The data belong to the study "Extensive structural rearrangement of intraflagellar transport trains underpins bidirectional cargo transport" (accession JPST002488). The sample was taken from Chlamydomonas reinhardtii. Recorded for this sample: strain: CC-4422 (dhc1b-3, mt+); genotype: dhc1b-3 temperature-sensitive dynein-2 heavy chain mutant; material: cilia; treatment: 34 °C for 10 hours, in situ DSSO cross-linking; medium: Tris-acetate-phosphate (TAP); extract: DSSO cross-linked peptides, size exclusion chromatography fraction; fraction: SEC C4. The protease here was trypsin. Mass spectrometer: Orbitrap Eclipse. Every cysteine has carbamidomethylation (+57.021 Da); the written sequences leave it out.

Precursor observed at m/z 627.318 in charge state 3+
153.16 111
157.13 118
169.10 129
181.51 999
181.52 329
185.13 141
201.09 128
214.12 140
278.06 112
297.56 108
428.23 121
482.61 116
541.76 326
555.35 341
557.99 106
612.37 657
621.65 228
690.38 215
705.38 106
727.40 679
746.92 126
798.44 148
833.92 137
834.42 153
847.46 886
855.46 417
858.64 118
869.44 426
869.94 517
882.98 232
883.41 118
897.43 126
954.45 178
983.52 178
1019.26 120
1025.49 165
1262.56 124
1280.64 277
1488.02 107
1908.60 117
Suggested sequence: AAAEEKPAEGAGADGPPTLK
ID confidence: very high
Other contenders: none close
Modified residues: none; Elemental formula: C80H130N22O30; Intensity explained: 53%; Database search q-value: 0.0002; Protein match: AAA+ ATPase domain-containing protein (CHLRE_02g107350v5, A0A2K3E2Q0); Observed mass: 1878.932 Da; Order taken from the database: E4-K6, P7-E9, P16-K20
Peak assignments:
153.16 111 unassigned
157.13 118 unassigned
169.10 129 int. PA
181.51 999 unassigned
181.52 329 unassigned
185.13 141 unassigned
201.09 128 int. AE
214.12 140 b3+
278.06 112 unassigned
297.56 108 unassigned
428.23 121 y9++
482.61 116 unassigned
541.76 326 b12++
555.35 341 y5+
557.99 106 unassigned
612.37 657 y6+
621.65 228 unassigned
690.38 215 unassigned
705.38 106 unassigned
727.40 679 y7+
746.92 126 unassigned
798.44 148 y8+
833.92 137 y17++
834.42 153 y17++ iso1
847.46 886 unassigned
855.46 417 y9+
858.64 118 unassigned
869.44 426 y18++
869.94 517 y18++ iso1
882.98 232 unassigned
883.41 118 unassigned
897.43 126 b9+
954.45 178 b10+
983.52 178 y11+
1019.26 120 unassigned
1025.49 165 b11+
1262.56 124 unassigned
1280.64 277 y14+
1488.02 107 unassigned
1908.60 117 unassigned